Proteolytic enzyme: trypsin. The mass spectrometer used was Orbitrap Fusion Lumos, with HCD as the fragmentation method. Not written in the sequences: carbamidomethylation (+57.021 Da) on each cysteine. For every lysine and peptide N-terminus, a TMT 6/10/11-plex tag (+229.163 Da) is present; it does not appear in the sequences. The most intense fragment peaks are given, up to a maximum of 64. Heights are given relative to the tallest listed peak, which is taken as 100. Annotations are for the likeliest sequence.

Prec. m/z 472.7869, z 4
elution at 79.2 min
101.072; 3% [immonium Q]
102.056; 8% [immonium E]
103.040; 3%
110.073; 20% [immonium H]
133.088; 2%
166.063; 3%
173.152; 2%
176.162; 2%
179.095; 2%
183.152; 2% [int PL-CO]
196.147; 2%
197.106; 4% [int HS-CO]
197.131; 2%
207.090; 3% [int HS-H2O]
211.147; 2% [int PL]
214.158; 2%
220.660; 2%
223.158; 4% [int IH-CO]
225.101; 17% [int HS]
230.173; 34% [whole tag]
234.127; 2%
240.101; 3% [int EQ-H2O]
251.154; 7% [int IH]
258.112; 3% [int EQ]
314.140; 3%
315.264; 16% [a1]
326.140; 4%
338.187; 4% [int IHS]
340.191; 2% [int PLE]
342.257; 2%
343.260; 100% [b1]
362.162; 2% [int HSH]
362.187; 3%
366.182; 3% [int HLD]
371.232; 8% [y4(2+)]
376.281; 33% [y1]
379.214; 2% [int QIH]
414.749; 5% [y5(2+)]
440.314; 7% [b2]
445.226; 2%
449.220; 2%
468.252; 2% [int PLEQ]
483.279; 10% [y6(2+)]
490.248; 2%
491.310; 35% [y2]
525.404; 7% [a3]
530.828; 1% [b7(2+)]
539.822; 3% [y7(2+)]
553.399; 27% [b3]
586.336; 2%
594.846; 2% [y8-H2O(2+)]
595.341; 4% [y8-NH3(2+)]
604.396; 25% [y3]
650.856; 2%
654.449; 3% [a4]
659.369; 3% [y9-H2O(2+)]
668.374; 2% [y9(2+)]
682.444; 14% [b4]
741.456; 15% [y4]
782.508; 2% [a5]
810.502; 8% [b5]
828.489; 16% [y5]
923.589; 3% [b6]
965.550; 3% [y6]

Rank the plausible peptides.
IPLEQIHSHLDK
P(correct): 0.99

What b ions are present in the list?
b1, b2, b3, b4, b5, b6 and b7.

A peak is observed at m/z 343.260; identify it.
The signal at m/z 343.260 is annotated b1: the first residue (I), charge 1+.

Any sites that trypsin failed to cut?
No missed cleavages.

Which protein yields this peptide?
DNA-directed DNA polymerase (Dhaf_0050, B8FY14), residues 178 to 189.